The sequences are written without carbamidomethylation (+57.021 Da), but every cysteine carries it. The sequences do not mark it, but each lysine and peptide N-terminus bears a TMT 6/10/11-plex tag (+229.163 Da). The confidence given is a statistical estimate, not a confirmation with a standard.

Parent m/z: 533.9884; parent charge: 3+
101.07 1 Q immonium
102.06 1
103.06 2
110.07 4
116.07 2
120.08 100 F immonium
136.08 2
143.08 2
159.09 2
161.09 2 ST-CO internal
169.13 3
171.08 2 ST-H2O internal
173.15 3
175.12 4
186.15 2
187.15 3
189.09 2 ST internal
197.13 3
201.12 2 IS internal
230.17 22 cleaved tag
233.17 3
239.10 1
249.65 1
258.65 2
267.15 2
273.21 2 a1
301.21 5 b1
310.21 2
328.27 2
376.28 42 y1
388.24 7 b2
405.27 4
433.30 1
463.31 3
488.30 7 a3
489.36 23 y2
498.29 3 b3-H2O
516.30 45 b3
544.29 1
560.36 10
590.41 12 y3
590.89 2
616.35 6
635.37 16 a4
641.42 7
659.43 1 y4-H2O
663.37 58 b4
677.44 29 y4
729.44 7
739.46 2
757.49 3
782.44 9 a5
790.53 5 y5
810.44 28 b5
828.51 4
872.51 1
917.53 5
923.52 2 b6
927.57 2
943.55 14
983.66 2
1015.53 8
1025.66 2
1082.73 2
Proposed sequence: ASQFFISTLK
ID confidence: 0.99
Chemical formula: C70[13C]8H124N14[15N]2O19 | Theoretical neutral mass: 1598.9438 Da | Mass error: -0.3 ppm | Share of listed intensity explained: 77% | Organism: Cupriavidus necator | Precursor neutral mass: 1598.943 Da | Order not fixed by the main ion series: none

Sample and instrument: Sampled organism(s): Cupriavidus necator H16. Peptides were generated by digestion with trypsin. Spectra were acquired on Q Exactive. Note that fragments of known charge are reported as if singly charged.